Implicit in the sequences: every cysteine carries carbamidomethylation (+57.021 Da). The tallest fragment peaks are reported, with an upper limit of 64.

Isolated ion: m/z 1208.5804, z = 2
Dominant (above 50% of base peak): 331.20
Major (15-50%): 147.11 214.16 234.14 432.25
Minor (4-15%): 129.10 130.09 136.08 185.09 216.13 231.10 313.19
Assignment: QICGGTWRNLIYETEYTPSK - uncertain
Marked peaks: y1 147.11, y2 234.14, y3 331.20, y4 432.25, y1-H2O 129.10, y1-NH3 130.09, y2-H2O 216.13, y3-H2O 313.19, a2 214.16, int(PS) 185.09, int(ET) 231.10, Y immonium 136.08

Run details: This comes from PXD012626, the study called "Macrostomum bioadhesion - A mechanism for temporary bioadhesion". Biological source: Macrostomum lignano. Sample conditions: strain: DV1; material: adhesive footprints. Cleaved with trypsin. The peptide ions were fragmented by HCD; the mass spectrometer was Q Exactive.